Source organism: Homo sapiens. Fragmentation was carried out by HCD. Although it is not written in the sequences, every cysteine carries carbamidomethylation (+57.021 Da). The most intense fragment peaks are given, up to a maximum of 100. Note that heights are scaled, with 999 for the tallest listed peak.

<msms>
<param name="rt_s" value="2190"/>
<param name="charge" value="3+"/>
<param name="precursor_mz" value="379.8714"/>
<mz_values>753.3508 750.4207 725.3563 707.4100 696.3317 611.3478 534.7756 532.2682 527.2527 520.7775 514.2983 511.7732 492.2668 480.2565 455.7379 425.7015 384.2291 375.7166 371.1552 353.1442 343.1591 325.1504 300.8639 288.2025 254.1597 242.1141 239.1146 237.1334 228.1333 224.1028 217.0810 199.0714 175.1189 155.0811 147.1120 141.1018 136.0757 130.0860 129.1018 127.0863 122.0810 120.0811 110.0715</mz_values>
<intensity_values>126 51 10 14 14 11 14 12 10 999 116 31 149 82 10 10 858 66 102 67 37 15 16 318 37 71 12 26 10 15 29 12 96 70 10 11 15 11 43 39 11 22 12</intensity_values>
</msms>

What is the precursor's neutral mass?
Applying (m/z − 1.00728) × 3 yields 1136.592 Da.

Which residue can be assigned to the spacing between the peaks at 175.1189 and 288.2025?
The gap equals 113.0836 and corresponds to leucine or isoleucine (L/I), which has a residue mass of 113.0841.

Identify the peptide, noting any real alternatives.
PGSEPRPELR [99%]

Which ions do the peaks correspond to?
{"y1 +R": 175.1189, "y2 +L": 288.2025, "y4 +PE": 514.2983, "y6++ +PR": 384.2291, "y8++ +SE": 492.2668, "y9++ +G": 520.7775, "b2 +PG": 155.0811, "b3 +S": 242.1141, "b4 +E": 371.1552, "b8++": 425.7015, "y6-NH3": 750.4207, "y6-NH3++": 375.7166, "y9-H2O++": 511.7732, "b3-H2O": 224.1028, "b4-H2O": 353.1442, "a2": 127.0863, "a4": 343.1591, "SE-H2O internal": 199.0714, "SE internal": 217.0810, "PR internal": 254.1597, "EPRP internal": 480.2565}

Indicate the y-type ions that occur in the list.
y1, y2, y4, y6, y8 and y9.